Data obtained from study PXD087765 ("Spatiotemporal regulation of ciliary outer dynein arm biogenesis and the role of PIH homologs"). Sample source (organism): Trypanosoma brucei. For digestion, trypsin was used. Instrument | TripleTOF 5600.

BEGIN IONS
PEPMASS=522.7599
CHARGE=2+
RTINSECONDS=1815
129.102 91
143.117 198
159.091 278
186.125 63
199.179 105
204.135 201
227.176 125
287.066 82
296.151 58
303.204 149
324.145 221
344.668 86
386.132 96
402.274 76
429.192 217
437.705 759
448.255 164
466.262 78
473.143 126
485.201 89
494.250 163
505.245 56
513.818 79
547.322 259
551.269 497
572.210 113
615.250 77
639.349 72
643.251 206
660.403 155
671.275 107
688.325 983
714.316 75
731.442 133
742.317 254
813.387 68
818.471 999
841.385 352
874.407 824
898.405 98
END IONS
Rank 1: GIWHC(mmts)VVGK
How sure: 99%
PTMs: methylthio (MMTS) blocking on C5
Molecular formula: C47H73N13O10S2
Mass error: +0.7 ppm
Protein: Dynein light chain (Tb05.45E22.790, Q57Z05)
Residues: 52-60
Protein's organism: Trypanosoma brucei
Residues whose order the peaks leave open: G1-I2
Peak assignments: 129.102 y1-H2O | 143.117 a2 | 159.091 imm(W) | 186.125 y2-H2O | 204.135 y2 | 287.066 internal-HC(mmts) | 296.151 internal-WH-CO | 303.204 y3 | 324.145 internal-WH | 344.668 y6^2+ | 386.132 internal-HC(mmts)V | 402.274 y4 | 429.192 y7-NH3^2+ | 437.705 y7^2+ | 466.262 a4 | 473.143 internal-WHC(mmts) | 485.201 internal-HC(mmts)VV | 494.250 b4 | 551.269 y5 | 572.210 internal-WHC(mmts)V | 615.250 a5 | 643.251 b5 | 688.325 y6 | 714.316 a6 | 742.317 b6 | 813.387 a7 | 841.385 b7 | 874.407 y7 | 898.405 b8
Likely also present: LLSALVTATR, 2+, precursor 522.82. Ions: 227.176 b2 | 448.255 y4 | 547.322 y5 | 660.403 y6 | 731.442 y7 | 818.471 y8